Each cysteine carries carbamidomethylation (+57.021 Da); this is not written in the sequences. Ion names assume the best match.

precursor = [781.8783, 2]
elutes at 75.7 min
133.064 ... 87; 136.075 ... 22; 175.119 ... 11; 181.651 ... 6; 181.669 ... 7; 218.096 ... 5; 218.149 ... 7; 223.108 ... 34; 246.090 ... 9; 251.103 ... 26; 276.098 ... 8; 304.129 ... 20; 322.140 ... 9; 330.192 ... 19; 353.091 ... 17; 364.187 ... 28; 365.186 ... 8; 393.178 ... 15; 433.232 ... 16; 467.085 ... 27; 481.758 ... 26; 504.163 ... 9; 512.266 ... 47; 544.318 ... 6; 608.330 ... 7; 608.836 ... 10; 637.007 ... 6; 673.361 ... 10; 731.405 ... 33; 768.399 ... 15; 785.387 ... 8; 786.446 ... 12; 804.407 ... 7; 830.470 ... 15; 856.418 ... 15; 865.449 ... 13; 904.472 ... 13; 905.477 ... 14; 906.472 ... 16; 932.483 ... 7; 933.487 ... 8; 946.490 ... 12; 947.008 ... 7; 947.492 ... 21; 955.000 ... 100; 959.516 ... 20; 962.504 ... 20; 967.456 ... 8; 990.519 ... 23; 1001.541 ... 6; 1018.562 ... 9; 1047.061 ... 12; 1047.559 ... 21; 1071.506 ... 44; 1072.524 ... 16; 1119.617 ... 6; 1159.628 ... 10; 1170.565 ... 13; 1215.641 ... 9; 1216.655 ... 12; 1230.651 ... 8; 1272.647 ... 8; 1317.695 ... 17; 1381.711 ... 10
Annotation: y4 at 512.266; y6 at 785.387; y7 at 856.418; y9 at 1071.506; b3 at 322.140; b4 at 393.178; y8-NH3 at 967.456; b3-H2O at 304.129; Y immonium at 136.075
Putative peptide: GTYAVSQACIPHMK - strong, 90%
Modified residues: only the fixed ones | Calculated mass: 1561.7381 Da | Precursor mass error: +2.5 ppm | Cleavages seen: 6 of 13 | Precursor neutral mass: 1561.742 Da | Order not fixed by the main ion series: G1-Y3, S6-Q7, C9-I10, P11-K14
Apparently also in the isolation window: SYLAPPTRPAPTEPPPSPSPQR/3 at m/z 781.74, with y1 at 175.119; b2 at 251.103; b3 at 364.187; y7 at 768.399; y8 at 865.449; y9 at 962.504; b13 at 1381.711

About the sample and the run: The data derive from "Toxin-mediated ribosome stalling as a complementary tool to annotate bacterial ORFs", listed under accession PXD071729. The material is from Mycobacterium tuberculosis H37Rv. Digestion of the proteins employed trypsin. Acquisition instrument: Orbitrap Eclipse.